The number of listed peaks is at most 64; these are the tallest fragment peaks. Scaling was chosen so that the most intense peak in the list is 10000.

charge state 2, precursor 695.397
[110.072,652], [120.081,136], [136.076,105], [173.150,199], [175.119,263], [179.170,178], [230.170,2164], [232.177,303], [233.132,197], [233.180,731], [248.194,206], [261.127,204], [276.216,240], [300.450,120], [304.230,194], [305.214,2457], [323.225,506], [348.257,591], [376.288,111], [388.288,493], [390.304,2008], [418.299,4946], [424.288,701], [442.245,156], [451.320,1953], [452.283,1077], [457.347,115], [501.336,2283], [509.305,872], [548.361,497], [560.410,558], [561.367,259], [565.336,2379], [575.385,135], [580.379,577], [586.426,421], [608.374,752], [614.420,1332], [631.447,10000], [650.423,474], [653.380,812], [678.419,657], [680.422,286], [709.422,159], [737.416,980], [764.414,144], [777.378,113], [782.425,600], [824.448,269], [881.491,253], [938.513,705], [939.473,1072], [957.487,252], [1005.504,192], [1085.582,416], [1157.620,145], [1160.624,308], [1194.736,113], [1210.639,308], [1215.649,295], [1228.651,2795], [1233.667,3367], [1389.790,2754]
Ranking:
- (tmtpro)-FGVESDK(tmtpro)	0.99
Elemental formula: C50[13C]14H102N10[15N]4O19; Bonds covered: 6 of 6; Protein match: Pericentriolar material 1 protein (PCM1, Q15154); Location: 52-58; Neutral mass: 1388.779 Da; Stretches of unproven order: none
Fragment annotation:
451.320	y1
653.380	y3
782.425	y4
881.491	y5
938.513	y6
452.283	b1
509.305	b2
608.374	b3
737.416	b4
824.448	b5
939.473	b6
764.414	y4-H2O
424.288	a1
580.379	a3
709.422	a4
1389.790	p
120.081	immonium F
305.214	cleaved tag

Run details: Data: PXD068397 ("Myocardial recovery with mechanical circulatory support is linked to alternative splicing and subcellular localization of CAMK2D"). The sample is from Homo sapiens. Digestion was done with trypsin. The instrument used was Q Exactive HF-X. Peaks come from MaxQuant's processed lists, in which most multiply charged fragments are given as 1+.